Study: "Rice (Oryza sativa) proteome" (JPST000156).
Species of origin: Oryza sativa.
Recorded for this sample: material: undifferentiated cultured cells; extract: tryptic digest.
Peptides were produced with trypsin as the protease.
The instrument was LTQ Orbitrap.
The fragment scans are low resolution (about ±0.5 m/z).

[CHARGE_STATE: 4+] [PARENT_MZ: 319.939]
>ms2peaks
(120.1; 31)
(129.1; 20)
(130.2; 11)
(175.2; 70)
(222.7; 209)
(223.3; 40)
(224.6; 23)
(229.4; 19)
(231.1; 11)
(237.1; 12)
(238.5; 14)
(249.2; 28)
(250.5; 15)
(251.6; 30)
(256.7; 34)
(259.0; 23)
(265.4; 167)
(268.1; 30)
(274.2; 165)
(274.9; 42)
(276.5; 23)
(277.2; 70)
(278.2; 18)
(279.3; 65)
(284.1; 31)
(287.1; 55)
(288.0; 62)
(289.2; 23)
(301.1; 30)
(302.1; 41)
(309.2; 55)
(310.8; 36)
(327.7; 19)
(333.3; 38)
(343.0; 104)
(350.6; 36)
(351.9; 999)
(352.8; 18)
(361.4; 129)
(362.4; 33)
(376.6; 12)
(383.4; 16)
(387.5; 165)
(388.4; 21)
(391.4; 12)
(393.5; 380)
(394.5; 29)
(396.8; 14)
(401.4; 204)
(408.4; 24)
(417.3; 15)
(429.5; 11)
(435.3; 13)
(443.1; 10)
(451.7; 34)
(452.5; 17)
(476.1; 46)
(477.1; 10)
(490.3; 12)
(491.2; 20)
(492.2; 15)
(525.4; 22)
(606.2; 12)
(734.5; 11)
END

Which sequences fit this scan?
1) VKFTVEELRR, 0.99

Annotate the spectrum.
{"immonium F": 120.1, "y1+": 175.2, "y3++": 222.7, "y5-H2O++": 343.0, "y5++": 351.9, "y9-H2O+++": 387.5, "y9+++": 393.5, "y6++": 401.4, "y8++": 525.4}

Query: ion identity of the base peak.
The ion at m/z 351.9 is y5++, corresponding to the last 5 residues (EELRR), charge 2+.

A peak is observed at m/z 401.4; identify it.
mz=401.4; ion=y6++; description=the last 6 residues (VEELRR), charge 2+